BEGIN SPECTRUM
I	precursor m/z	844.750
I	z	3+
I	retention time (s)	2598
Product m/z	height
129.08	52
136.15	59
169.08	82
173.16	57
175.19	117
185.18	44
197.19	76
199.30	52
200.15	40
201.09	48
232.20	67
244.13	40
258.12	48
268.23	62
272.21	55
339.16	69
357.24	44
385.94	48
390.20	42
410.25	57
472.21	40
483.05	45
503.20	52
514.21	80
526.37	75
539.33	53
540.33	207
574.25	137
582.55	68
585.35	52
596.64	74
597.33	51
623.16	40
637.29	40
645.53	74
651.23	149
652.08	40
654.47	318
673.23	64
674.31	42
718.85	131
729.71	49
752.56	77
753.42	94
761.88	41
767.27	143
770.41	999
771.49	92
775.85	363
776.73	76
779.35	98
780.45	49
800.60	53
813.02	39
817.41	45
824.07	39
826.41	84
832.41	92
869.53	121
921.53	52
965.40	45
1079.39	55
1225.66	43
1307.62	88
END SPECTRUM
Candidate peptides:
- VREEHQGENLDENLVPVAAAEGR - near certain
Chemical formula: C105H170N34O39; Species: Homo sapiens; Residues whose order the peaks leave open: V1-E4, G7-E8, L10-D11, E12-N13, P16-V17, A19-E21
Annotation:
770.41,y_8
775.85,b_13(2+)
654.47,b_11(2+)
651.23,b_5
767.27,b_13-H2O(2+) or b_13-NH3(2+)
574.25,y_6
869.53,y_9
175.19,y_1
779.35,b_6
753.42,y_8-NH3
771.49,y_8 13C
832.41,b_14(2+)
1307.62,b_11
514.21,b_4
232.20,y_2
1079.39,b_9
503.20,y_5
780.45,b_6 13C
965.40,b_8
357.24,a_3
1225.66,y_12
390.20,b_6(2+)
652.08,b_5 13C

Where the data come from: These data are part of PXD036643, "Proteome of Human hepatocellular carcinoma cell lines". The sample was prepared from Homo sapiens. The sample: run type: fraction series; strain: HCCLM3; material: cultured cells; health: hepatocellular carcinoma; medium: DMEM with 10% fetal bovine serum; extract: whole-cell lysate tryptic peptides, high-pH reversed-phase fractionated; fraction: 1. The proteins underwent trypsin digestion. Instrument: Q Exactive HF (fragmentation by HCD). Fragment m/z values are accurate only to about 0.5.